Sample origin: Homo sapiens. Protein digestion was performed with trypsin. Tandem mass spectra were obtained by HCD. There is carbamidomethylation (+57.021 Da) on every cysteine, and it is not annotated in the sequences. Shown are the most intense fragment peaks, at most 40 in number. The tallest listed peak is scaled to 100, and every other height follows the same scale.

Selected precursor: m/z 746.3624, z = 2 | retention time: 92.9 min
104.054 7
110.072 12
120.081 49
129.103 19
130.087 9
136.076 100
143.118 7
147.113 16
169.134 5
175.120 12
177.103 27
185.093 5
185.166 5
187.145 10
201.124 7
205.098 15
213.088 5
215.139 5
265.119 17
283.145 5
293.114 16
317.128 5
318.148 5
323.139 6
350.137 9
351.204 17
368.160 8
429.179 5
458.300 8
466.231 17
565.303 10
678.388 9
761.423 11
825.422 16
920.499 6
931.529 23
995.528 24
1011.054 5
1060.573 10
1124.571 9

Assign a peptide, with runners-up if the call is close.
  GFYEGIM(+15.99)LVDGFK	very high

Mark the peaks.
104.054 -> imm M; 120.081 -> imm F; 129.103 -> y1-H2O+; 130.087 -> y1-NH3+; 136.076 -> imm Y; 147.113 -> y1+; 177.103 -> a2+; 205.098 -> b2+; 265.119 -> int YE-CO; 293.114 -> int YE; 318.148 -> int GIM(+15.99); 350.137 -> int YEG; 351.204 -> y3+; 368.160 -> b3+; 466.231 -> y4+; 565.303 -> y5+; 678.388 -> y6+; 761.423 -> y7-CH4SO+; 825.422 -> y7+; 920.499 -> y8-H2O+; 931.529 -> y9-CH4SO+; 995.528 -> y9+; 1060.573 -> y10-CH4SO+; 1124.571 -> y10+

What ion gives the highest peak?
The m/z 136.076 peak is imm Y, meaning the immonium ion of tyrosine.

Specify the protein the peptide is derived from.
Leucine--tRNA ligase, cytoplasmic (LARS1, Q9P2J5), residues 471 to 483.